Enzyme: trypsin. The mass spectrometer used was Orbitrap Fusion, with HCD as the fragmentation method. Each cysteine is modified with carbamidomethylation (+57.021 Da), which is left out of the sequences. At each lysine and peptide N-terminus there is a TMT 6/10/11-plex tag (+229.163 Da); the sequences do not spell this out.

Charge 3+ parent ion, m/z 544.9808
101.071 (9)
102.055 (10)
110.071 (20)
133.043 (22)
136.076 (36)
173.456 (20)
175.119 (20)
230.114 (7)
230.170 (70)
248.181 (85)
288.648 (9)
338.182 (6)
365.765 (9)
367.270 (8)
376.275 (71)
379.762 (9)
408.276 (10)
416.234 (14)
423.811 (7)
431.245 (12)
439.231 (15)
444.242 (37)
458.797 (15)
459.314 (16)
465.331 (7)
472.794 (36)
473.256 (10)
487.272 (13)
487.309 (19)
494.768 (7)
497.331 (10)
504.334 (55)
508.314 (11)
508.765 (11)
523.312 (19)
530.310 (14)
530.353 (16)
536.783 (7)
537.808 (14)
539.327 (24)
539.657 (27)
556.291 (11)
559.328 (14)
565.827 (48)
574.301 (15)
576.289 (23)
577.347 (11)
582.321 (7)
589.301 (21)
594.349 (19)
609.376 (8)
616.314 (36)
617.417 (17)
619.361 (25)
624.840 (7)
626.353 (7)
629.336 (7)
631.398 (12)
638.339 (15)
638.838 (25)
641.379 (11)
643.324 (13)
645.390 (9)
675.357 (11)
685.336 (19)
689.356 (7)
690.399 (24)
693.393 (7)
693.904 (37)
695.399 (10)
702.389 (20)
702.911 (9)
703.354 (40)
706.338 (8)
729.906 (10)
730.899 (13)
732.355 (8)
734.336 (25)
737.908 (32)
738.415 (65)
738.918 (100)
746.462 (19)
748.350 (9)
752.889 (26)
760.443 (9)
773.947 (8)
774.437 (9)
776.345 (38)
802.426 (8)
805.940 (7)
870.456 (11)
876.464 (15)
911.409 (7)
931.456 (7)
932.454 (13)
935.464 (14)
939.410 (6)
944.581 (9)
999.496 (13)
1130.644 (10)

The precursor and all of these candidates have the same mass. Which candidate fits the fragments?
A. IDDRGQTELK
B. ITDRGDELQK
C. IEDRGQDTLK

B; ITDRGDELQK.

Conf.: 99%
Peak identities: imm(Q) (101.071), imm(E) (102.055), tag ion (230.170), y1 (376.275), y5^2 (431.245), b6^2 (444.242), y2-NH3 (487.309), y2 (504.334), b7^2 (508.765), y7^2 (537.808), b3 (559.328), y3 (617.417), b9^2 (629.336), y4 (746.462), b6-NH3 (870.456), b7-NH3 (999.496)